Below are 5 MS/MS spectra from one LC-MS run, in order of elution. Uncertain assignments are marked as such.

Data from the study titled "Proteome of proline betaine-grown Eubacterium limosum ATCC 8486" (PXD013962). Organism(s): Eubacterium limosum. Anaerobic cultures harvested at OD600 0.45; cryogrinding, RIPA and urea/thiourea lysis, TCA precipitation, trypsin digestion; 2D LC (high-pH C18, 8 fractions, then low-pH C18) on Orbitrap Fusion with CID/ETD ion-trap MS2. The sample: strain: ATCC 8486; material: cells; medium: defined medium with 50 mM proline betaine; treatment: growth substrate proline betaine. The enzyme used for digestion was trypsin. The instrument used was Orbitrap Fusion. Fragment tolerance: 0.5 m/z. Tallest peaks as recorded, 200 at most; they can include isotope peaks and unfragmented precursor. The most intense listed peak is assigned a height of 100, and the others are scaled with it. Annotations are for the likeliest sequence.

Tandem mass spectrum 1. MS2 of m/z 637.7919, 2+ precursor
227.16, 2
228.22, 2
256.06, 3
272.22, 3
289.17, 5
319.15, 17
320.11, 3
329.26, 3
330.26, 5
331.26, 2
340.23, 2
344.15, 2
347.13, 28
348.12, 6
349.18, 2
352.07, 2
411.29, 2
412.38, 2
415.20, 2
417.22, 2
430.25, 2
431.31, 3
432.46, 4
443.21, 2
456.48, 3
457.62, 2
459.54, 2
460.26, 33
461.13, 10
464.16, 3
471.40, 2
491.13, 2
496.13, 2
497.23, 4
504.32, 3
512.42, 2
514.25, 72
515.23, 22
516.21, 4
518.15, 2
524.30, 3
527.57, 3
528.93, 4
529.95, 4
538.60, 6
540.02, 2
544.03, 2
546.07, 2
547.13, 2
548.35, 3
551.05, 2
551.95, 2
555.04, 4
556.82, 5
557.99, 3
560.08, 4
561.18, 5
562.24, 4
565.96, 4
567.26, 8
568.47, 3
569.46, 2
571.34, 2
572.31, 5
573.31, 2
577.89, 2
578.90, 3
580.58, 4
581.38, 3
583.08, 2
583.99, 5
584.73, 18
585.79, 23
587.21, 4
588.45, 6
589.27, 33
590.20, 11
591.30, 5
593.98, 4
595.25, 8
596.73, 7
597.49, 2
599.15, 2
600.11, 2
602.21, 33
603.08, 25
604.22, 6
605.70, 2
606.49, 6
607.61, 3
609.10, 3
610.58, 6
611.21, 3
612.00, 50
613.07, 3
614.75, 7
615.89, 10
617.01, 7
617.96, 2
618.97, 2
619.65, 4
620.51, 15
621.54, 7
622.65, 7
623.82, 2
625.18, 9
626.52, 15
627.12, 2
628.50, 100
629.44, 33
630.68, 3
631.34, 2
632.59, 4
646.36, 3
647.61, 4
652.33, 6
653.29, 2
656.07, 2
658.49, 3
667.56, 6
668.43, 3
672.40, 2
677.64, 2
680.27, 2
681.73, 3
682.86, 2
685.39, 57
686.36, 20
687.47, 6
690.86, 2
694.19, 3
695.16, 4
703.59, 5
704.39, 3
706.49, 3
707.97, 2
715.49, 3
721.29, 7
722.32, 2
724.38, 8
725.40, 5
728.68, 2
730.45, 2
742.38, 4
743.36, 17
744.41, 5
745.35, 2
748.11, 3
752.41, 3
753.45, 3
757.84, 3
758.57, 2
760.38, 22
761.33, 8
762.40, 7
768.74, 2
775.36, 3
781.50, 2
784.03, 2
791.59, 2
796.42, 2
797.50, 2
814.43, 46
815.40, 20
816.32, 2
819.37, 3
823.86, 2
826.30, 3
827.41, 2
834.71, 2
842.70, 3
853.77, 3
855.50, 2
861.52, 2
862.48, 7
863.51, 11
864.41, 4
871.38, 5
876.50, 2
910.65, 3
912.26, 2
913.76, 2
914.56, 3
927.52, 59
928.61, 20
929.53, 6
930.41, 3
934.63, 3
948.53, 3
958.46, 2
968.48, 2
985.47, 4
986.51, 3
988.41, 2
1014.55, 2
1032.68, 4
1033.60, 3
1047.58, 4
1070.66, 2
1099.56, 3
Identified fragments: y2+ = 289.17; a2+ = 319.15; b2+ = 347.13; y3+ = 417.22; b3+ = 460.26; b3+ iso1 = 461.13; y4+ = 514.25; y4+ iso1 = 515.23; b4+ = 589.27; b4+ iso1 = 590.20; b5+ = 646.36; y6+ = 685.39; y6+ iso1 = 686.36; b6-H2O+ = 742.38; b6-NH3+ = 743.36; b6-NH3+ iso1 = 744.41; b6+ = 760.38; b6+ iso1 = 761.33; y7-H2O+ = 796.42; y7+ = 814.43; y7+ iso1 = 815.40; y8+ = 927.52; y8+ iso1 = 928.61; b8+ = 985.47; b8+ iso1 = 986.51; b9+ = 1099.56
Peptide: C[+57.0215]WLEGNPQNR at M+1 - almost certain

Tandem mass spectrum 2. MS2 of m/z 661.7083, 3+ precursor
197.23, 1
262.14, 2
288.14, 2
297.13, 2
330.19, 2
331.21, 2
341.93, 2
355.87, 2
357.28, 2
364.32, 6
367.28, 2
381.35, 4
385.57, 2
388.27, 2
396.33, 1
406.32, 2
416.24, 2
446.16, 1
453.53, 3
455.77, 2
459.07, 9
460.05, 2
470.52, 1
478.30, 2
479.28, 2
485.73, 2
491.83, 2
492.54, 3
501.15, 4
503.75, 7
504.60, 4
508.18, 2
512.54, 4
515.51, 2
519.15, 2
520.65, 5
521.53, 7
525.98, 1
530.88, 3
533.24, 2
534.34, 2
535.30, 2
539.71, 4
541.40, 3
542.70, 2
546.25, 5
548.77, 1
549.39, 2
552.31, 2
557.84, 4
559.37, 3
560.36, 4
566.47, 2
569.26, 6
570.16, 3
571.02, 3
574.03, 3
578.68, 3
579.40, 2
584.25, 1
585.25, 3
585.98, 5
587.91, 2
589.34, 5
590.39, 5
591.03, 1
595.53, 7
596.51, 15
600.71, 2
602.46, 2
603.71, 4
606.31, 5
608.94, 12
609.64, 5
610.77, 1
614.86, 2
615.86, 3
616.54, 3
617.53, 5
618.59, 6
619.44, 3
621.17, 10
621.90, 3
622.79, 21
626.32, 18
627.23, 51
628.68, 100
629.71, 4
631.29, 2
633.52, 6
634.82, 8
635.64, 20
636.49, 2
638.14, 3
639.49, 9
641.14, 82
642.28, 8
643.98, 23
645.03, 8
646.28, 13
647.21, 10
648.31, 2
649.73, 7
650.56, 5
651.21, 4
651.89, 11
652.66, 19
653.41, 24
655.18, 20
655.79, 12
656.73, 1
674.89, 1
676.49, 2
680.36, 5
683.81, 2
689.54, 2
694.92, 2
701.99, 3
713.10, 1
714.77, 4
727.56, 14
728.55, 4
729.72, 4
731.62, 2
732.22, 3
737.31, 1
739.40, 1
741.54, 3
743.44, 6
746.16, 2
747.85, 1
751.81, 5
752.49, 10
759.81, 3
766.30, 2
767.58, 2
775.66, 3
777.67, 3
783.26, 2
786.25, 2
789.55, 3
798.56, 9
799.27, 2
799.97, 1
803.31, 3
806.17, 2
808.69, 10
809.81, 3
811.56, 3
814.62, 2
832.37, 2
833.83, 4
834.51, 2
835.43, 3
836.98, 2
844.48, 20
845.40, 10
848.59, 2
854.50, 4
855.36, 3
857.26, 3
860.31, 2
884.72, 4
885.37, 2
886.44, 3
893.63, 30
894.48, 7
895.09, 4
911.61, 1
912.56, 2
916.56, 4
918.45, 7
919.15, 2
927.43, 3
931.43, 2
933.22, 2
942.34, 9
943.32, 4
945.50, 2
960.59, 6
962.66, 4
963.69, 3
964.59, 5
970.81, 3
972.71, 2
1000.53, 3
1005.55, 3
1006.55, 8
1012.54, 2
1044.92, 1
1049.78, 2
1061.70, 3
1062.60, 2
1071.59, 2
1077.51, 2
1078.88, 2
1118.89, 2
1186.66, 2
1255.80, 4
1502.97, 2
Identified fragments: y3+ = 388.27; b6+ = 617.53; y11++ = 627.23; b12++ or y17+++ = 628.68; p-H2O+++ = 655.79; y6+ = 727.56; y6+ iso1 = 728.55; y14++ = 808.69; y16++ = 893.63; y17++ = 942.34; y9+ = 1000.53
Peptide: VPVALHLDHGTDPEIIKK at M+1 - almost certain

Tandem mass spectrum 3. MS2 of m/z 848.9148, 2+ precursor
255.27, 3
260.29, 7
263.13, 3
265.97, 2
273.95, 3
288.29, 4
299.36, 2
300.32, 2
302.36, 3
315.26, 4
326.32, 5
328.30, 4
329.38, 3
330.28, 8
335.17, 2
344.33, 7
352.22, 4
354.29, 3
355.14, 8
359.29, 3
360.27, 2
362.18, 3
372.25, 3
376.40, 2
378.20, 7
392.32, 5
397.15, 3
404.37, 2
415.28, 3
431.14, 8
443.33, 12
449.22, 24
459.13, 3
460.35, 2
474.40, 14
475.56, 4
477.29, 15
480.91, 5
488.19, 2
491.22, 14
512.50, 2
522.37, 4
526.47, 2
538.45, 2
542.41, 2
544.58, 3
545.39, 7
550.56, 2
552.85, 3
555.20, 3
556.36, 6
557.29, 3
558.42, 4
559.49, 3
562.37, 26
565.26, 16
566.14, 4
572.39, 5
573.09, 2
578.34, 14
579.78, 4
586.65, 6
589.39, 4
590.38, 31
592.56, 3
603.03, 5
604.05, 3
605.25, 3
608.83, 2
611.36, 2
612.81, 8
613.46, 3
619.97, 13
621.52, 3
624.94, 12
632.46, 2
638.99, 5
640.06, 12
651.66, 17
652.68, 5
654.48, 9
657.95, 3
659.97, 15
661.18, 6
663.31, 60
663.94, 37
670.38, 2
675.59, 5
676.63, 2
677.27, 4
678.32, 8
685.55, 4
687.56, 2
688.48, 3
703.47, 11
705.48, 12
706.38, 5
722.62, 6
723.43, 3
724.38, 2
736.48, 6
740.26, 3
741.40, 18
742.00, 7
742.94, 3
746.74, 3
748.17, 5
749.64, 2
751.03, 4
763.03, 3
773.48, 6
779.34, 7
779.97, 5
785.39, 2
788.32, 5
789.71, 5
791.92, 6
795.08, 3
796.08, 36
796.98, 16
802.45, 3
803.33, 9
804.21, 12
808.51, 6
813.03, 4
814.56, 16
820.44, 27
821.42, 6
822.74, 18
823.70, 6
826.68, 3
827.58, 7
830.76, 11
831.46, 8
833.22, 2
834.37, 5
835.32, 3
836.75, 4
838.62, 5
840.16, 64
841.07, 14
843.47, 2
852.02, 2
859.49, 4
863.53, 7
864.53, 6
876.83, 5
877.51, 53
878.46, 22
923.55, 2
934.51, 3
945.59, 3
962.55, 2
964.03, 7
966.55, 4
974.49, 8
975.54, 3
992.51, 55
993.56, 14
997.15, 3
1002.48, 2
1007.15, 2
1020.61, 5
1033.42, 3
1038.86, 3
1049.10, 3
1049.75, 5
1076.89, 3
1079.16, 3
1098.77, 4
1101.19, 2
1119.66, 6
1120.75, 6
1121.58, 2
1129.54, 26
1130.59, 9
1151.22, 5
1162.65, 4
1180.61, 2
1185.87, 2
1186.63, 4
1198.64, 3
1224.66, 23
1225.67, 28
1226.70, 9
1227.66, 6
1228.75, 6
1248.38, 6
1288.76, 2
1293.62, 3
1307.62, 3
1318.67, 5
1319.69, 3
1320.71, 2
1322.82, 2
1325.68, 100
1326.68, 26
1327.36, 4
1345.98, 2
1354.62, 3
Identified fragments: y2+ = 335.17; b4-H2O+ = 354.29; b4+ = 372.25; y9++ = 565.26; y4+ = 578.34; y11-H2O++ = 654.48; y11++ = 663.31; b7+ = 705.48; b7+ iso1 = 706.38; y13++ = 741.40; b8-H2O+ = 802.45; b8-NH3+ = 803.33; b8+ = 820.44; b8+ iso1 = 821.42; p-H2O++ = 840.16; y7-H2O+ = 859.49; y7+ = 877.51; y7+ iso1 = 878.46; y8-H2O+ = 974.49; y8+ = 992.51; y8+ iso1 = 993.56; b10-H2O+ = 1002.48; b10+ = 1020.61; b11+ = 1119.66; y9+ = 1129.54; y9+ iso1 = 1130.59; b12-NH3+ = 1288.76; y11+ = 1325.68; y11+ iso1 = 1326.68
Peptide: NTGVPVHN[+0.9840]SIVWGC[+57.0215]R - almost certain

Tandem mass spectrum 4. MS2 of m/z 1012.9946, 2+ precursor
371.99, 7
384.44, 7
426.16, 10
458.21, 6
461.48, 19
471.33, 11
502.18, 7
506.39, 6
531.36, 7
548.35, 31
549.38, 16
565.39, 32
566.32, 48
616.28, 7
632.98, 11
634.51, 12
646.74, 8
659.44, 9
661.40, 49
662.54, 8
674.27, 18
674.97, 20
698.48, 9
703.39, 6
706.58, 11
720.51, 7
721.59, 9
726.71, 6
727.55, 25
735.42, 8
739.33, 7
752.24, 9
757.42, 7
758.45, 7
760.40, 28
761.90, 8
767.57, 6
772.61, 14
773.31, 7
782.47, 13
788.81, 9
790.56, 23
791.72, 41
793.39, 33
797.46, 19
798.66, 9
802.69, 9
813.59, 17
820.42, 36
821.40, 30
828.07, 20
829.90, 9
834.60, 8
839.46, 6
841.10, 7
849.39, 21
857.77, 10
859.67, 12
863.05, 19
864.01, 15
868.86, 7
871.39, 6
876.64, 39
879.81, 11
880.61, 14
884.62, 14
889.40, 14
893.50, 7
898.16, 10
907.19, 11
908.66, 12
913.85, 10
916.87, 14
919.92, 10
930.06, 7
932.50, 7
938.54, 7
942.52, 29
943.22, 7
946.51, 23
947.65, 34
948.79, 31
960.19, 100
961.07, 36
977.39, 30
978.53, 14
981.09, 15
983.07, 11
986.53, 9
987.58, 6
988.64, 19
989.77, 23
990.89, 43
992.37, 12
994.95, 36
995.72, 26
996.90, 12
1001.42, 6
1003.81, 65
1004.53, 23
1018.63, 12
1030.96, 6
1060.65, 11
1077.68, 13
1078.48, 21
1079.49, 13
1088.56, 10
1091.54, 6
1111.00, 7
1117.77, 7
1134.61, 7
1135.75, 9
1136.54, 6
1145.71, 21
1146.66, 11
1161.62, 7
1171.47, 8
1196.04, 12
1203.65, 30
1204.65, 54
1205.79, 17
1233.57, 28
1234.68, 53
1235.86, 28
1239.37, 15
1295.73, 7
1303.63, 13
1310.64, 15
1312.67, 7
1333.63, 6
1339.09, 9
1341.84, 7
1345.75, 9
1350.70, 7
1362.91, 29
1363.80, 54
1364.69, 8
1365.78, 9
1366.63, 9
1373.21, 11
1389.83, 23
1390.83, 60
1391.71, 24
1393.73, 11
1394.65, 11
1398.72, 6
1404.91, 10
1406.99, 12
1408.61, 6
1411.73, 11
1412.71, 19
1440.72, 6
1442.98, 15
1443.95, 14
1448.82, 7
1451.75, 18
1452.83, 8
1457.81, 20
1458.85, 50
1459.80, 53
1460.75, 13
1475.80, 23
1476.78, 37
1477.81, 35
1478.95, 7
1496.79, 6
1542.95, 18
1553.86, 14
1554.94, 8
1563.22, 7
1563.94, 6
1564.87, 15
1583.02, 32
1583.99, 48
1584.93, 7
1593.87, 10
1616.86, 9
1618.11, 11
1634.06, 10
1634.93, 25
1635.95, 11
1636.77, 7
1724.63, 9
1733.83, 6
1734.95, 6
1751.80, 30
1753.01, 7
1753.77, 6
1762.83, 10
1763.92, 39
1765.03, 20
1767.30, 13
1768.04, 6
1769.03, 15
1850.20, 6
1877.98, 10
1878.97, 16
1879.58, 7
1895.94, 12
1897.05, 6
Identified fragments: b5+ = 471.33; y5+ = 548.35; b6-H2O+ = 616.28; b6+ = 634.51; y6+ = 661.40; y6+ iso1 = 662.54; b7-NH3+ = 674.27; y7+ = 790.56; b8+ = 820.42; y8-H2O+ = 871.39; y8+ = 889.40; y9+ = 946.51; p-NH3++ = 1003.81; b10+ = 1077.68; b11+ = 1134.61; y11+ = 1203.65; b12+ = 1233.57; y13+ = 1389.83; b14+ = 1475.80; b16-NH3+ = 1616.86; y16-NH3+ = 1733.83; y16-NH3+ iso1 = 1734.95; b17+ = 1762.83
Peptide: KGSPTYGEWAGVELSAENK at M+2 - highly likely

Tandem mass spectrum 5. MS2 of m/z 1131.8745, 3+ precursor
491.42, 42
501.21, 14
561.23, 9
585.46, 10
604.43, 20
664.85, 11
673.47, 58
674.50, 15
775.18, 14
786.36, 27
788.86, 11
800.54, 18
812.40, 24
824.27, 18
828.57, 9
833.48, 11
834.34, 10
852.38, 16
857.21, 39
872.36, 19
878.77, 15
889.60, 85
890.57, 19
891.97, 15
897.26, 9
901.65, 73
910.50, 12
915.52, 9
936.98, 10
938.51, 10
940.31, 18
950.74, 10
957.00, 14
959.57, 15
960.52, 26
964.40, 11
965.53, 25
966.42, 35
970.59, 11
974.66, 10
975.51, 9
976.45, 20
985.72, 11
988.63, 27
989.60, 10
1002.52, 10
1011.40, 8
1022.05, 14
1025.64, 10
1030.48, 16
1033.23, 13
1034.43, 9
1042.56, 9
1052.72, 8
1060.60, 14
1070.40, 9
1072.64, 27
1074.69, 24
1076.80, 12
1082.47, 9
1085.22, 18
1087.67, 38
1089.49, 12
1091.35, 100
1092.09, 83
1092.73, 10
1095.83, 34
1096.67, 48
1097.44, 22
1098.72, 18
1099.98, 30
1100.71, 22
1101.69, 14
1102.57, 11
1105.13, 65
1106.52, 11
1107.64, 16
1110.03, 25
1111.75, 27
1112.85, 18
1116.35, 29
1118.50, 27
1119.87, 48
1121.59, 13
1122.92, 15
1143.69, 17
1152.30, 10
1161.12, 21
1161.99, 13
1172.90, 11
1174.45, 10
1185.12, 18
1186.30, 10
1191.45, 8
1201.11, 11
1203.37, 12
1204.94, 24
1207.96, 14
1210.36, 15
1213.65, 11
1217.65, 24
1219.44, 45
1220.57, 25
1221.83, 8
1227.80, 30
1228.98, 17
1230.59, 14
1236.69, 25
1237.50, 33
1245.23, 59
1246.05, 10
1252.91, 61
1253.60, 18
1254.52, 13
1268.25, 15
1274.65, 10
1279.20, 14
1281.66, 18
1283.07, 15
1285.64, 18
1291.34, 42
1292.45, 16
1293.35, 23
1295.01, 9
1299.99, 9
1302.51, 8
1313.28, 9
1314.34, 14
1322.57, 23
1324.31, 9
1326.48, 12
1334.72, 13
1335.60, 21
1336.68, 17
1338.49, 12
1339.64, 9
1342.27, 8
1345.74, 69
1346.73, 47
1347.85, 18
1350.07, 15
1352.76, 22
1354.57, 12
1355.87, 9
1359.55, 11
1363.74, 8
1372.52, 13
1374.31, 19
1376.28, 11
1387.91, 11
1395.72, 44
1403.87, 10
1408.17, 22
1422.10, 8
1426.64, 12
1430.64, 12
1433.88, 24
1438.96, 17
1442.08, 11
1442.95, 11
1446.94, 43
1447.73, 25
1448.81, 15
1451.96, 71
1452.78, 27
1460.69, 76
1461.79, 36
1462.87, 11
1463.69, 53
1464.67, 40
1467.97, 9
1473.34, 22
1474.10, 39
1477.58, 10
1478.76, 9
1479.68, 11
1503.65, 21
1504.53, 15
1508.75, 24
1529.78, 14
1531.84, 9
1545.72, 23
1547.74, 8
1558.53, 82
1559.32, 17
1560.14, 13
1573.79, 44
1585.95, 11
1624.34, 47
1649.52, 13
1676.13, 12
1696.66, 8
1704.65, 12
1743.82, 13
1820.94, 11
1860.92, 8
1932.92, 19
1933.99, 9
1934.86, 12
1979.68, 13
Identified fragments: y4+ = 491.42; b5+ = 501.21; y5+ = 604.43; y12++ = 673.47; b8+ = 812.40; y8+ = 889.60; y8+ iso1 = 890.57; b17-H2O++ = 901.65; b17++ = 910.50; b9+ = 959.57; y18++ = 965.53; y9+ = 988.63; y9+ iso1 = 989.60; b10+ = 1072.64; y20++ = 1087.67; y10+ = 1119.87; y21++ = 1161.12; b22++ = 1203.37; y22++ = 1217.65; b11+ = 1219.44; b11+ iso1 = 1220.57; b23++ = 1252.91; y23++ = 1291.34; b12+ = 1334.72; y12+ = 1345.74; y12+ iso1 = 1346.73; y26++ = 1446.94; b27++ = 1451.96; y13+ = 1460.69; y13+ iso1 = 1461.79; b13+ = 1463.69; b13+ iso1 = 1464.67; b28++ = 1508.75; b29++ = 1558.53; y14+ = 1573.79; b18+ = 1932.92; b18+ iso1 = 1933.99
Peptide: ALAMNPDVM[+15.9949]LFDEPTSALDPEMVGEVLNVMK at M+1 - more likely than not / ALAMN[+0.9840]PDVM[+15.9949]LFDEPTSALDPEMVGEVLNVMK - less likely / ALAM[+15.9949]NPDVMLFDEPTSALDPEMVGEVLNVMK at M+1 - less likely